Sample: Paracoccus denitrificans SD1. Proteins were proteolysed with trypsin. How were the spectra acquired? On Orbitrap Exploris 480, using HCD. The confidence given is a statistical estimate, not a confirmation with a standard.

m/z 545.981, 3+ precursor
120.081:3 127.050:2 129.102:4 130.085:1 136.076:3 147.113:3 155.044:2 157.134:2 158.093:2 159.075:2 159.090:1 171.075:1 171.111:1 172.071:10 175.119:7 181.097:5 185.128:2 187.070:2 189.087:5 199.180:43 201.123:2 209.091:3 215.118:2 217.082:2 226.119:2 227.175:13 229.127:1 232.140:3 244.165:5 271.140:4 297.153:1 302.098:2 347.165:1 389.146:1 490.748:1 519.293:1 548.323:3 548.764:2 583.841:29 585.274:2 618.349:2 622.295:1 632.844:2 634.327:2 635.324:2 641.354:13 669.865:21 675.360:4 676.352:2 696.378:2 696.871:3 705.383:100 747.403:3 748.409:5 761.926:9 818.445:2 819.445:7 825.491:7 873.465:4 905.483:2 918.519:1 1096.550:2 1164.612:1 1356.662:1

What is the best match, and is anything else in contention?
LIAGN(deam)ANRPLANAIAR [0.99]

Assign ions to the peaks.
157.13: int IA-28, 158.09: y1-17, 159.08: int N(deam)A-28, 175.12: y1, 185.13: int IA, 187.07: int N(deam)A, 199.18: a2, 227.18: b2, 229.13: y2-17, 548.32: y10(2+), 583.84: y11(2+), 632.84: y12-17(2+), 641.35: y12(2+), 669.87: y13(2+), 696.87: y14-17(2+), 705.38: y14(2+), 761.93: y15(2+), 825.49: y8

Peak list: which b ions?
b2.